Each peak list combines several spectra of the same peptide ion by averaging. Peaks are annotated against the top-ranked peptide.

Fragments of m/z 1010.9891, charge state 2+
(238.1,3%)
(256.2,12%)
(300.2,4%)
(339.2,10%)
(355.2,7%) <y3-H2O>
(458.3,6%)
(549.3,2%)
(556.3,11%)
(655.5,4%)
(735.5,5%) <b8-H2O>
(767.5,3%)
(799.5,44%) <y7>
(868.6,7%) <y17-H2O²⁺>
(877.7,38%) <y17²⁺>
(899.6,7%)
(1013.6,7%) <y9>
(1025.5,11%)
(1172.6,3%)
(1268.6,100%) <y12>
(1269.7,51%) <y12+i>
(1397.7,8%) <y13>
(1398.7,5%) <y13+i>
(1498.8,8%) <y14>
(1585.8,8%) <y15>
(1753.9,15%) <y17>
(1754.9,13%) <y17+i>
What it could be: {"PAVPASTEPGTDVPAEEEPK": "90%"}
Formula: C87H137N21O34 | Calculated monoisotopic mass: 2019.9637 Da | Backbone bonds with an ion: 7 of 19 | Stretches of unproven order: P1-V3, P4-A5, P9-T11, D12-V13, P14-K20

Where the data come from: Sample origin: Zea mays. Fragmented using HCD. Expect fragment mass errors of up to 0.5 m/z.